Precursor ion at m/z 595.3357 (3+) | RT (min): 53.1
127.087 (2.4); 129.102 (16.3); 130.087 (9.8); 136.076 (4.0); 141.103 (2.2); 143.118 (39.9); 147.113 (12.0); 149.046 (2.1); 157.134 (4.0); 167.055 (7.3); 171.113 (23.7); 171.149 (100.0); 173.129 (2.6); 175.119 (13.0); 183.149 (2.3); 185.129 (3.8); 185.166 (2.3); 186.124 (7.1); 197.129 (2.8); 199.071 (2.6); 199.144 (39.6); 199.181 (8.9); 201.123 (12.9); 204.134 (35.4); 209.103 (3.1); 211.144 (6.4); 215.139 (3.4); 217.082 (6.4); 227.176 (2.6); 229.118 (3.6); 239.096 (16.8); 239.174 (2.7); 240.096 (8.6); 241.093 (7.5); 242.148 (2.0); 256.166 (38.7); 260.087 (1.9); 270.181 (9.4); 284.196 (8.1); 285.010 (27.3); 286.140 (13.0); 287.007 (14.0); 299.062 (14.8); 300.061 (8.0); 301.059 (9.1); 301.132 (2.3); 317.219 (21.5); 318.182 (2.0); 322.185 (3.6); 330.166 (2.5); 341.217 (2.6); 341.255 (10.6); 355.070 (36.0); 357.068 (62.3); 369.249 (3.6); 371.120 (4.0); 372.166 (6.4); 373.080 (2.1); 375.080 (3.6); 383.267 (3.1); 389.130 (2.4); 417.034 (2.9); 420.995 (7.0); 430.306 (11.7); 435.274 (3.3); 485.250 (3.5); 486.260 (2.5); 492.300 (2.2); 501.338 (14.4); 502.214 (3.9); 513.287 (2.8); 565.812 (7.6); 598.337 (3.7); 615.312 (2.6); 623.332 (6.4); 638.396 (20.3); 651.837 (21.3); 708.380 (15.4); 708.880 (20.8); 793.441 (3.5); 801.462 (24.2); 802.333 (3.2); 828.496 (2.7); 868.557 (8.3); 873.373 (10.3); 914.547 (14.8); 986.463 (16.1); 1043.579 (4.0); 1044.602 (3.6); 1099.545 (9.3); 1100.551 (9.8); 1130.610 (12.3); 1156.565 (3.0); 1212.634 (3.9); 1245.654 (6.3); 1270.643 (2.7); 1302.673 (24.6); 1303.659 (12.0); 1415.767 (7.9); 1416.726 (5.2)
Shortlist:
* VVGILGDSELYHALLGK: 99%
Mods: none
Formula: C82H134N20O24
Calculated mass: 1782.9880 Da
Explained intensity: 63%
Bond coverage: 15 of 16
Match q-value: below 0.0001
Neutral mass: 1782.985 Da
Fragment ions:
- a2, 171.149
- int. GI-CO, 143.118
- b2, 199.144
- b3, 256.166
- y2, 204.134
- y12, 1302.673
- y7, 801.462
- int. GI, 171.113
- y3, 317.219
- y12 2+, 651.837
- y13 2+ 13C, 708.880
- y6, 638.396
- y1-H2O, 129.102
- y13 2+, 708.380
- y8, 914.547
- y5, 501.338
- int. LGD, 286.140
- y10, 1130.610
- y1, 147.113
- y4, 430.306
- a4, 341.255
- y1-NH3, 130.087
- int. VGI, 270.181
- int. IL-CO, 199.181
- int. GIL, 284.196
- y13, 1415.767
- y10 2+, 565.812
- y2-H2O, 186.124
- y11 2+, 623.332
- int. SE, 217.082
- int. YHA, 372.166
- y11, 1245.654
- imm Y, 136.076
- y9, 1043.579
- int. AL-CO, 157.134
- int. AL, 185.129
- int. HAL, 322.185
- b4, 369.249
- y15 2+, 793.441
- int. LYHA, 485.250
- int. HALL, 435.274
- int. HA, 209.103
- int. VGIL, 383.267
- y9-H2O 2+, 513.287
- int. SE-H2O, 199.071
- int. IL, 227.176
- int. GILG, 341.217
- int. SEL, 330.166
- int. GDSE, 389.130
- int. YH, 301.132
- int. GDS, 260.087

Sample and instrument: The proteins had been digested by trypsin. Measurements were performed with Q Exactive as the instrument.